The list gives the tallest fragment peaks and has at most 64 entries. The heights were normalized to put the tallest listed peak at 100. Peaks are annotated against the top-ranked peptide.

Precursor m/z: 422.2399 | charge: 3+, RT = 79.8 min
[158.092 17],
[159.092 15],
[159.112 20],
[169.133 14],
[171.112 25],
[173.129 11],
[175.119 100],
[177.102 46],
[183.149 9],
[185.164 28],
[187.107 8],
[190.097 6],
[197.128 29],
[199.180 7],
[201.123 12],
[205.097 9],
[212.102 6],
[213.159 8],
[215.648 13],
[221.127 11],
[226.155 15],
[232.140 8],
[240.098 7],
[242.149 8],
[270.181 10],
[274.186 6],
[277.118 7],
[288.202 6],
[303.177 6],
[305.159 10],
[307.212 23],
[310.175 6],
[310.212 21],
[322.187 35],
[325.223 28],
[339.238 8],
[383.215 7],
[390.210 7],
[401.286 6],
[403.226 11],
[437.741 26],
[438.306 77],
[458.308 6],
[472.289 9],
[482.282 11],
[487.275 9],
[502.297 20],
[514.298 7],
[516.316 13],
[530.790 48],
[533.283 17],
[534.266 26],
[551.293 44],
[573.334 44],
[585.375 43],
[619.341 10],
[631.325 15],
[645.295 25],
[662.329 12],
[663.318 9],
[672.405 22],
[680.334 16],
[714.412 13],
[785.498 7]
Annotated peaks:
ion	m/z
y(1)+	175.119
b(4)+	438.306
y(4)+	551.293
b(5)+	585.375
y(2)+	322.187
int. PV	197.128
int. VL-CO	185.164
b(3)+	325.223
y(4)-NH3+	534.266
b(3)-H2O+	307.212
int. PVL	310.212
y(1)-NH3+	158.092
y(4)-H2O+	533.283
y(5)+	680.334
b(2)+	226.155
int. PV-CO	169.133
b(6)+	714.412
y(5)-H2O+	662.329
y(2)-NH3+	305.159
int. VL	213.159
int. FE	277.118
Best match: KPVLFEQTFR (confidence 0.99)
PTMs: none
Molecular formula: C60H93N15O15
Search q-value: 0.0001
Source protein: H-type lectin domain-containing protein (SPO3160, Q5LNP3)
Location: 45-54
Taxon: Ruegeria pomeroyi
Order not shown by the fragments: K1-P2, Q7-T8
Looks chimeric with: GLVAVLDR [z=2] - b(2)+ 171.112, b(3)+ 270.181, y(3)+ 403.226, y(4)+ 502.297, y(5)+ 573.334, y(6)+ 672.405

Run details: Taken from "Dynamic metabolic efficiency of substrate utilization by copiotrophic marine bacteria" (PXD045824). Organisms in this study: Alteromonas macleodii and Ruegeria pomeroyi DSS-3. Conditions of this sample: strain: DSS-3; material: cells; medium: acetate. Digestion: trypsin. Instrument used: Orbitrap Fusion.